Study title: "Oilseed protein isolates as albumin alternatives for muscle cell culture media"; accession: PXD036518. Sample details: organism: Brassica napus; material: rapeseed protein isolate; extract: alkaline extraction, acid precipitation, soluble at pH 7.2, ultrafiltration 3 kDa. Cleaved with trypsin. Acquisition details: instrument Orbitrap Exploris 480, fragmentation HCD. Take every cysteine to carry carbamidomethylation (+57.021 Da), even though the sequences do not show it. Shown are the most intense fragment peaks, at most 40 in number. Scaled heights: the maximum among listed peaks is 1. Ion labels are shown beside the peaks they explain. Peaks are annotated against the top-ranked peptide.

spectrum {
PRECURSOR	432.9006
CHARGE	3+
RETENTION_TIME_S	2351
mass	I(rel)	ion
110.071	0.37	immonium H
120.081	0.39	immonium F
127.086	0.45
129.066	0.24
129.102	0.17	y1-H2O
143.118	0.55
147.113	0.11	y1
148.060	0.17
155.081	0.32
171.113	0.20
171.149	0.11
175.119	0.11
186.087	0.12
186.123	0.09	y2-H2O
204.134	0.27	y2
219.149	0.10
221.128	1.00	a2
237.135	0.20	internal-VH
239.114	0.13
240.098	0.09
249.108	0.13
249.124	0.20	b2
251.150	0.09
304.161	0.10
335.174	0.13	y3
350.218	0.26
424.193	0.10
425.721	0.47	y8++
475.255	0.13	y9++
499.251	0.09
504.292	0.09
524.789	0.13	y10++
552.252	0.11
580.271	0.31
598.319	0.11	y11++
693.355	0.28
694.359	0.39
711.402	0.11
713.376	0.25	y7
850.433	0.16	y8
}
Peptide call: TFVVHGHALMGK
Confidence: 99%
Other candidates: none found
Modified residues: none
Calculated mass: 1295.6809 Da
Cleavages seen: 8 of 11
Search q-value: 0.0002
Neutral mass: 1295.680 Da
Specificity: one end was not made by the enzyme
Stretches of unproven order: G6-L9